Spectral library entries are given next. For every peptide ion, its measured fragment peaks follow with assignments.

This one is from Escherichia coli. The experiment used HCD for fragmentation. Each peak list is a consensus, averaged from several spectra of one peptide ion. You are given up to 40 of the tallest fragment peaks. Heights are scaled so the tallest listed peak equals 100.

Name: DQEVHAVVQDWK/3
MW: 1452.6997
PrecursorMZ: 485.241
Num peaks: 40
101.072 27 immonium Q
110.072 99 immonium H
120.081 53
129.102 99 y1-H2O
130.087 45 y1-NH3
133.061 76
136.076 25
143.118 24
147.113 78 y1
159.092 78 immonium W
169.134 26
170.060 17
175.119 45
183.078 23
183.113 18
185.165 52
187.144 44
197.129 23
199.181 21
201.124 28
215.139 18
227.066 24 b2-NH3
230.078 22
244.093 40 b2
333.193 100 y2
335.204 29
343.234 26
366.177 18 internal-EVH
448.219 22 y3
491.759 33 y8++
513.268 25
559.252 24 y4-NH3
574.356 29
576.278 28 y4
661.329 19 y11-NH3++
668.398 28
669.401 62
675.346 36 y5
774.415 25 y6
845.453 32 y7
ID confidence: 99%